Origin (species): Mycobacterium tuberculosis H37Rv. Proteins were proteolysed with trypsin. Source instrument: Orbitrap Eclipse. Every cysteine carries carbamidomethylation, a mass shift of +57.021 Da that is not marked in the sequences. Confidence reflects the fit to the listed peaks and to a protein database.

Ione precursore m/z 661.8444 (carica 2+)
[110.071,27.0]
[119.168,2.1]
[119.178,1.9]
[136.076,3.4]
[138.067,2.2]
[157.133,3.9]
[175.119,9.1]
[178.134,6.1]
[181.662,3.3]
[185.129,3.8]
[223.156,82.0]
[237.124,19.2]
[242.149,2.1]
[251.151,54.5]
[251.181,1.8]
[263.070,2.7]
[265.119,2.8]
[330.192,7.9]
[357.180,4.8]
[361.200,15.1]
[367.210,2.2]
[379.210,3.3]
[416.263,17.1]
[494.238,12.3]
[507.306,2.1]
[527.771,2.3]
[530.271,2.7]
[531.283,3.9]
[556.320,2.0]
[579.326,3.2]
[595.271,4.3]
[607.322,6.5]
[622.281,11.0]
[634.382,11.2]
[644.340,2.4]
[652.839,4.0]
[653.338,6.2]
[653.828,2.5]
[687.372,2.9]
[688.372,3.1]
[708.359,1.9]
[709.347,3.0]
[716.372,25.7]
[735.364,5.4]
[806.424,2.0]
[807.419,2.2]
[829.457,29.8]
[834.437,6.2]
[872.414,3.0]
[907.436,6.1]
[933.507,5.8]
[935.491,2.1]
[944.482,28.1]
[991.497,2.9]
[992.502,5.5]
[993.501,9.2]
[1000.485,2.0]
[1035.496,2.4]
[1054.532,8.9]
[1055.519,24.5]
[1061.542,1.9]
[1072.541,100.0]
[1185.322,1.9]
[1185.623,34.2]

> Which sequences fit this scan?
#1 HIQDIGQDQLR (0.99)

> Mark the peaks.
110.071: Imm-H
175.119: y1
223.156: a2
242.149: int. IQ
251.151: b2
357.180: int. IQD
361.200: b3-H2O
379.210: b3
416.263: y3
494.238: b4
527.771: y9-H2O²⁺
579.326: a5
607.322: b5
652.839: prec-H2O²⁺
653.338: prec-NH3²⁺
716.372: y6
829.457: y7
907.436: b8
944.482: y8
1035.496: b9
1054.532: y9-H2O
1055.519: y9-NH3
1072.541: y9
1185.623: y10

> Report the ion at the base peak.
The ion y9 accounts for m/z 1072.541: the last 9 residues (QDIGQDQLR), charge 1+.

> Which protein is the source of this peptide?
Conserved protein (Rv0466, O53751), residues 43 to 53.

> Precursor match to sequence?
With a calculated m/z of 661.8442, the error comes to +0.3 ppm.

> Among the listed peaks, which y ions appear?
y1, y3, y6, y7, y8, y9 and y10.